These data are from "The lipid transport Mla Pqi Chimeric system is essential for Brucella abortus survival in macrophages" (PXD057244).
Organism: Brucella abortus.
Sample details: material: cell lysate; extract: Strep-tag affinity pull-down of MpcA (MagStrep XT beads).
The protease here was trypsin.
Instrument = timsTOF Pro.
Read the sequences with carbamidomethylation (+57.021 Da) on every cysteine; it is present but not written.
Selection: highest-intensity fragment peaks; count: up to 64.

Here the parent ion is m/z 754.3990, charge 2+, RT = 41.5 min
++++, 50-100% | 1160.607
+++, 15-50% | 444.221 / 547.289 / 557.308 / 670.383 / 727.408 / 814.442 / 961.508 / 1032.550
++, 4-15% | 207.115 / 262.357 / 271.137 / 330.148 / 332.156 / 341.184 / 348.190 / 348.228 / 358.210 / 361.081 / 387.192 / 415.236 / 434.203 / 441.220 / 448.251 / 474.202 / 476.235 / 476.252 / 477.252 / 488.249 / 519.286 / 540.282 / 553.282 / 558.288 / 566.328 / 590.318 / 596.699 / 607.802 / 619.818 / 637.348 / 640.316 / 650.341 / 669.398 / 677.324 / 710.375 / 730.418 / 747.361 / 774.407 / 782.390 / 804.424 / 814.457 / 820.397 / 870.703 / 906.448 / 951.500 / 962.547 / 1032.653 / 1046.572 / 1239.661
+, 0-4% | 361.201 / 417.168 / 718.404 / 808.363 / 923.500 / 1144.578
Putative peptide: AYIQAFSGIIGPDR
Est. probability: 99%
Close rivals: -
Formula: C69H106N18O20
Precursor error: +0.2 ppm
Intensity explained: 63%
Cleavages seen: 10 of 13
Source protein: Glutamate dehydrogenase (BruAb1_0222, Q57FF3)
Residues: 126-139
Order not shown by the fragments: A1-Y2, P12-R14
Annotation:
207.115	a2
348.190	b3
387.192	y3
434.203	internal QAFS
444.221	y4
476.252	b4
540.282	y5-NH3
547.289	b5
557.308	y5
637.348	y12++
670.383	y6
677.324	b6-NH3
710.375	y7-NH3
727.408	y7
814.442	y8
820.397	b8-H2O
923.500	a9
951.500	b9
961.508	y9
1032.550	y10
1046.572	b10-H2O
1160.607	y11